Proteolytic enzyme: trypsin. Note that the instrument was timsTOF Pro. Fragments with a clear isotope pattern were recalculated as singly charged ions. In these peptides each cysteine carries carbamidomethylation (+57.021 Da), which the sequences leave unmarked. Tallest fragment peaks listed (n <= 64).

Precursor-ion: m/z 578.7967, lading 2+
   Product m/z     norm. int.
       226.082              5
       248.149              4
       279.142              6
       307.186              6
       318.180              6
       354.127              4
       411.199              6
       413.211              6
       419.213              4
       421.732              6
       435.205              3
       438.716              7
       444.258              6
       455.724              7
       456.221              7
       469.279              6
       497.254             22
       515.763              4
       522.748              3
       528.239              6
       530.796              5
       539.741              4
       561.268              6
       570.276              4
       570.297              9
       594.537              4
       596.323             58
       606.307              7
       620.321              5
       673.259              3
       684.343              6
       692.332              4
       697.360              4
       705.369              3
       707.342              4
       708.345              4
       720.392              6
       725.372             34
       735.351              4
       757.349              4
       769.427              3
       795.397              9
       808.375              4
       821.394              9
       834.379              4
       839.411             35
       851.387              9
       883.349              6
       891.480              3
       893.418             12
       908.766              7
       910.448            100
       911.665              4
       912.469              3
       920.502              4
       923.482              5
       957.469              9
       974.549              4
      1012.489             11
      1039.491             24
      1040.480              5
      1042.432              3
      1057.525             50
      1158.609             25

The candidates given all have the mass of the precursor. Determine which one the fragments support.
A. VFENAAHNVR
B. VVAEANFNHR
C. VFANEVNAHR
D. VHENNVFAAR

(C)
How many b and y ions match? 5 for A, 1 for B, 9 for C and 2 for D.

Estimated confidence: very high
Peaks accounted for:
m/z 318.180: b3
m/z 411.199: y7-H2O^2
m/z 455.724: y8^2
m/z 497.254: y4
m/z 561.268: b5
m/z 570.276: precursor-NH3^2
m/z 596.323: y5
m/z 708.345: y6-NH3
m/z 725.372: y6
m/z 757.349: b7-NH3
m/z 821.394: y7-H2O
m/z 839.411: y7
m/z 893.418: y8-NH3
m/z 910.448: y8
m/z 1039.491: y9-H2O
m/z 1040.480: y9-NH3
m/z 1057.525: y9